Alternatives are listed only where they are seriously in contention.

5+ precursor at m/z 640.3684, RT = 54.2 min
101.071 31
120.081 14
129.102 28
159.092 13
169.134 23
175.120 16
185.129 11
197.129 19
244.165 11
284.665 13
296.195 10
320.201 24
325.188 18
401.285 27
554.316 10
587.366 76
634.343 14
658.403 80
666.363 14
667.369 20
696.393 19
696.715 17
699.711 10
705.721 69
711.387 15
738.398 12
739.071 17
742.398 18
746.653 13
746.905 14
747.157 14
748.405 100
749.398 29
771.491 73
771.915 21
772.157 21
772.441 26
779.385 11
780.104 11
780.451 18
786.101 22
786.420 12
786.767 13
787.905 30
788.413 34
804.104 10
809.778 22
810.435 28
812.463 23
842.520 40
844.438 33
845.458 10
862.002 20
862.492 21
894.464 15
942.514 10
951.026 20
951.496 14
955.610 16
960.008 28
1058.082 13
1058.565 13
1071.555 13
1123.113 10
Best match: LSRNPVLMEIAQKHEATPVQIALAWILR [90%]
PTMs: none
Elemental formula: C145H241N41O38S
Monoisotopic mass: 3196.7907 Da
Precursor error: +4.7 ppm
Bond coverage: 10 of 27
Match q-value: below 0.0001
Protein match: Aldo/keto reductase (Amuc_1775, B2UMN7)
Location: 198-225
Protein's organism: Akkermansia muciniphila
Neutral mass: 3196.806 Da
Marked peaks:
ion	m/z
Q immonium	101.07
W immonium	159.09
int PV-CO	169.13
y1	175.12
int IA	185.13
int PV	197.13
b5^2+	284.67
b6-H2O^2+	325.19
y3	401.29
y4	587.37
y5	658.40
b19^3+	705.72
b20^3+	748.41
y6	771.49
b21^3+	786.10
b22^3+	809.78
y7	842.52
b17-NH3^2+	951.50
y8	955.61
b17^2+	960.01
b19^2+	1058.08

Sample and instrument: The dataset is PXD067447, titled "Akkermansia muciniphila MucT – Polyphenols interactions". The material is from Akkermansia muciniphila ATCC BAA-835. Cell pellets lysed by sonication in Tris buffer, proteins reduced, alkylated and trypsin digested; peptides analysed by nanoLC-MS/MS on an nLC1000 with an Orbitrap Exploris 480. Conditions of this sample: strain: MucT (ATCC BAA-835); material: cells; medium: basal medium; treatment: vehicle control; time: 12 h. The peptides come from proteins digested with trypsin. MS instrument: Orbitrap Exploris 480 | fragmentation: HCD.